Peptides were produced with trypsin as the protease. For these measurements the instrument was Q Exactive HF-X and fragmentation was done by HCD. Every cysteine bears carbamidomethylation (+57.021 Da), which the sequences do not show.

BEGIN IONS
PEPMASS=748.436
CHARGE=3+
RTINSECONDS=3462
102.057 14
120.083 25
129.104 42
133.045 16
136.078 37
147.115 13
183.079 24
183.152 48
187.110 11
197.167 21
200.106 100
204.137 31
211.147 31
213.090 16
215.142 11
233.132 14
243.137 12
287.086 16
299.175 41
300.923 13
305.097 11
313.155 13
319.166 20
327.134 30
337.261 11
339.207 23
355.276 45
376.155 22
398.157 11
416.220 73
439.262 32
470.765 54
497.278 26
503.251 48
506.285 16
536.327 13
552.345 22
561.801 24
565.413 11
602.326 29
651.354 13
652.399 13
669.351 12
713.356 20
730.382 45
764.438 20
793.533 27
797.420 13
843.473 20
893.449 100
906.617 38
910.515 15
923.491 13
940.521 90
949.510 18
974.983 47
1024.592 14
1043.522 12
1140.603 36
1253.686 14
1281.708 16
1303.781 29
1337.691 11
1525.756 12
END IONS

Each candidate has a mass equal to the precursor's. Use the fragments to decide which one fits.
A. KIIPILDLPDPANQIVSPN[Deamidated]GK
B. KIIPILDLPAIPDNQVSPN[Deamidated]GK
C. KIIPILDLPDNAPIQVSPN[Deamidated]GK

Which one? C, KIIPILDLPDNAPIQVSPN[Deamidated]GK. How many b and y ions match? 13 for A, 13 for B and 18 for C.

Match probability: 0.98
Peak identities:
mz,ion
147.115,y1
204.137,y2
319.166,y3
416.220,y4
503.251,y5
602.326,y6
730.382,y7
843.473,y8
940.521,y9
470.765,y9^2
506.285,y10^2
1337.691,y13
669.351,y13^2
355.276,b3
565.413,b5
793.533,b7
906.617,b8
1303.781,b12
652.399,b12^2
129.104,y1-H2O
187.110,y2-NH3
713.356,y7-NH3
923.491,y9-NH3
497.278,y10-H2O^2
337.261,b3-H2O
183.152,internal IP-CO
211.147,internal IP
213.090,internal PD
327.134,internal PDN
339.207,internal PIQ
439.262,internal PILD
552.345,internal PILDL